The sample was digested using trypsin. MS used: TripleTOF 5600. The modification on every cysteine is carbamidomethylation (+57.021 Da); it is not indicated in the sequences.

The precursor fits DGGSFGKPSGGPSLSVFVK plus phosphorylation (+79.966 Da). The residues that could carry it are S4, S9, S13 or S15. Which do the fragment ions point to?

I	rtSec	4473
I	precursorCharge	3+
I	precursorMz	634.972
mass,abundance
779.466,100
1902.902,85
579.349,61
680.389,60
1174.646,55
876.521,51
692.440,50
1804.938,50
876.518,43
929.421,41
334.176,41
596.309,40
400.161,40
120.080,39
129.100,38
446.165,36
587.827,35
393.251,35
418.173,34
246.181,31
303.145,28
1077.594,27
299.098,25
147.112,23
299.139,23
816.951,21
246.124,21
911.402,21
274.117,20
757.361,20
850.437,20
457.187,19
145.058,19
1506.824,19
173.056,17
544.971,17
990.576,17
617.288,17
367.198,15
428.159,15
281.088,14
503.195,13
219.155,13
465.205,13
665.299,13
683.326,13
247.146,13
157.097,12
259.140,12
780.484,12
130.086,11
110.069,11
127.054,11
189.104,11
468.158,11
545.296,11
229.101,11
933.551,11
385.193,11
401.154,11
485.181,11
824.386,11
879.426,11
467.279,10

S4 is the site: DGGS[+79.9663]FGKPSGGPSLSVFVK. Agreement with y12++ at 587.827, y14++ at 680.389 and y12+ at 1174.646 is found for S4 but not for S9. Compatible with y14++ at 680.389, y7+ at 779.466 and y12+ at 1174.646: S4. Not compatible: S13. Evidence: y5+ at 579.349, y14++ at 680.389 and y7+ at 779.466. Fits S4. Does not fit S15.

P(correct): 99%
Marked peaks: 147.112 (y1+), 246.181 (y2+), 393.251 (y3+), 579.349 (y5+), 692.440 (y6+), 779.466 (y7+), 876.518 (y8+), 933.551 (y9+), 467.279 (y9++), 990.576 (y10+), 1077.594 (y11+), 1174.646 (y12+), 587.827 (y12++), 680.389 (y14++), 1506.824 (y15+), 173.056 (b2+), 130.086 (y1-NH3+), 816.951 (y17-H3PO4++), 299.098 (b4-H3PO4+), 446.165 (b5-H3PO4+), 503.195 (b6-H3PO4+), 929.421 (b11-H3PO4+), 465.205 (b11-H3PO4++), 145.058 (a2+), 1902.902 (precursor+), 247.146 (int(VF)), 334.176 (int(SVF)), 120.080 (immonium F)